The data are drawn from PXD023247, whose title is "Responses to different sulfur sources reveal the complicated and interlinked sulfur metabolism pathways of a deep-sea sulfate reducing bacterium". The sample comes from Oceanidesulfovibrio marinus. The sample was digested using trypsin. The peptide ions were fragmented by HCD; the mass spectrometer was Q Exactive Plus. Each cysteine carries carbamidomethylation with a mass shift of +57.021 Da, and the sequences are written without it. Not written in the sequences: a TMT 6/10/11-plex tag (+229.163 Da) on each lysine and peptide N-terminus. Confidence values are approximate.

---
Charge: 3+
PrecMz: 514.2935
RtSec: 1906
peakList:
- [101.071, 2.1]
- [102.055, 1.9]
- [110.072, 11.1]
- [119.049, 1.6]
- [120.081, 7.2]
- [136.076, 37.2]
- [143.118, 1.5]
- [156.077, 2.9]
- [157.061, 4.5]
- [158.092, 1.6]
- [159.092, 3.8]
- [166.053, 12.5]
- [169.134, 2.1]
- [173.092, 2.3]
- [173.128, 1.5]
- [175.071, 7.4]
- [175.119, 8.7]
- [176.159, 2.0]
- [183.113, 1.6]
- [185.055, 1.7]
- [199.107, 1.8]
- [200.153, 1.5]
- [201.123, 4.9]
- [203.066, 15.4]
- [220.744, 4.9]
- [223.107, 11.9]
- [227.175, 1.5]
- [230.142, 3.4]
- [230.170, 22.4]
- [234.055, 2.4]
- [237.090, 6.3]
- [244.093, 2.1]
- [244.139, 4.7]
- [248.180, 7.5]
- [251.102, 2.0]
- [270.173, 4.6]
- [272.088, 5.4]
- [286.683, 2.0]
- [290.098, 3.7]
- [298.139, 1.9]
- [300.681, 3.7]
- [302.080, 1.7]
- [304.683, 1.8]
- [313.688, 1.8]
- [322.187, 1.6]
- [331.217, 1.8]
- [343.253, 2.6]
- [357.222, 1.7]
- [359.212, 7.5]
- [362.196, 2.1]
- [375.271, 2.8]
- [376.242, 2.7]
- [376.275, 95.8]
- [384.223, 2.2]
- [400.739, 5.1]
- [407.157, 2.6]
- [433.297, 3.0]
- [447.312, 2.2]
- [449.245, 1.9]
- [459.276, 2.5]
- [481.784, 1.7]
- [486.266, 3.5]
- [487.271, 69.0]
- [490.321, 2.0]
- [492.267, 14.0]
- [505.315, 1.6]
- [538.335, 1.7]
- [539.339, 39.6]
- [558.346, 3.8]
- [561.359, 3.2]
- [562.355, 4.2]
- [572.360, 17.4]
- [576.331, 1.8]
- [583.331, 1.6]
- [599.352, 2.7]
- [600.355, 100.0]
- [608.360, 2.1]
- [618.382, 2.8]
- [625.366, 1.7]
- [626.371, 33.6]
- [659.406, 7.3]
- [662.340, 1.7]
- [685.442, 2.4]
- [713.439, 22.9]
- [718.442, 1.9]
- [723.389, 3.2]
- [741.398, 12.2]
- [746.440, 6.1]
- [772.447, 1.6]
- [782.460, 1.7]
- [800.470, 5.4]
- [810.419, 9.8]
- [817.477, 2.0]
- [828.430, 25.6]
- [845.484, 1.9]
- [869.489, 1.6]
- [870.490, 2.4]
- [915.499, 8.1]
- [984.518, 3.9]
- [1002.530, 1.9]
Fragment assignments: 101.071 = imm(Q) | 102.055 = imm(E) | 136.076 = imm(Y) | 173.128 = int(LS-CO) | 175.071 = int(SD-CO) | 183.113 = int(LS-H2O) | 185.055 = int(SD-H2O) | 201.123 = int(LS) | 203.066 = int(SD) | 223.107 = int(SY-CO) | 227.175 = int(LL) | 230.170 = cleaved tag | 251.102 = int(SY) | 270.173 = y2++ | 272.088 = int(SDS-H2O) | 290.098 = int(SDS) | 304.683 = y3-H2O++ | 313.688 = y3++ | 331.217 = a1 | 359.212 = b1 | 362.196 = y4-H2O++ | 376.275 = y1 | 459.276 = a2 | 487.271 = b2 | 539.339 = y2 | 572.360 = a3 | 583.331 = b3-NH3 | 600.355 = b3 | 608.360 = y3-H2O | 626.371 = y3 | 685.442 = a4 | 713.439 = b4 | 723.389 = y4-H2O | 741.398 = y4 | 782.460 = b5-H2O | 800.470 = b5 | 810.419 = y5-H2O | 828.430 = y5 | 915.499 = b6 | 984.518 = b7-H2O | 1002.530 = b7
Leading candidate: EQLLSDSYK - 0.99
Modified residues: only the fixed ones | Elemental formula: C63[13C]8H115N13[15N]2O22 | Calculated mass: 1539.8550 Da | Precursor error: +2.4 ppm | Explained intensity: 74% | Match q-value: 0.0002 | Source protein: Flagellar hook-associated protein 1 (flgK, A0A6P1ZI35) | Residues: 136-144 | Organism: Oceanidesulfovibrio marinus | Neutral mass: 1539.859 Da